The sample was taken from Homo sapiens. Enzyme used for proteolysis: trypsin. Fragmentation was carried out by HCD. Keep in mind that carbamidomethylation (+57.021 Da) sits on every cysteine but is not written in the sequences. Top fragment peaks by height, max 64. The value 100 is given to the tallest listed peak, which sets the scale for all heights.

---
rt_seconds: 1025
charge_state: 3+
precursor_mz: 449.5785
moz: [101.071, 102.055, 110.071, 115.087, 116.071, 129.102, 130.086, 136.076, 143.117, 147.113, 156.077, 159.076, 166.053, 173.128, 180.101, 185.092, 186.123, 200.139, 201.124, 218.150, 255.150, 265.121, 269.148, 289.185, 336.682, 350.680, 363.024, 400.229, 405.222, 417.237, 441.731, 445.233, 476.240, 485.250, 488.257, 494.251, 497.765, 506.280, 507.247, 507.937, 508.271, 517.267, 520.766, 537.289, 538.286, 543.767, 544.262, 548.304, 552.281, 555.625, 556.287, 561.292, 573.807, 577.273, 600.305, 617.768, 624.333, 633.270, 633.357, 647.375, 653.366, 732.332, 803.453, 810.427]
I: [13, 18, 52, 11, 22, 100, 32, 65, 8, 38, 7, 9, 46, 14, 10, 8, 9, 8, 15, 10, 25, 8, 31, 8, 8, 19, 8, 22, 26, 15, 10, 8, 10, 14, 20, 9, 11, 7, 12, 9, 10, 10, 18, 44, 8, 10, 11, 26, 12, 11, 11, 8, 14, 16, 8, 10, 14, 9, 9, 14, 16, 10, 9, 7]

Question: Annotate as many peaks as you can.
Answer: 110.071 (H immonium); 129.102 (y1-H2O); 130.086 (y1-NH3); 136.076 (Y immonium); 147.113 (y1); 159.076 (int SA); 200.139 (y2-H2O); 201.124 (y2-NH3); 218.150 (y2); 269.148 (b5 2+); 289.185 (y3); 350.680 (b6 2+); 400.229 (b4); 441.731 (b8-H2O 2+); 485.250 (b9-H2O 2+); 494.251 (b9 2+); 520.766 (b10-H2O 2+); 537.289 (b5); 548.304 (y6); 556.287 (b11-H2O 2+); 647.375 (y7); 810.427 (y8)

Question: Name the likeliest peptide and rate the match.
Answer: RVSGHYVTSAAAK
How sure: very strong

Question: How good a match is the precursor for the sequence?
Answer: The deviation from the calculated m/z of 449.5774 is +2.5 ppm.

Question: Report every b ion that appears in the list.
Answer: b4, b5, b6 and b9.

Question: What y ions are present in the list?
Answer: y1, y2, y3, y6, y7 and y8.

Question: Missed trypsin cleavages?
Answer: Number missed: 1, directly after R1.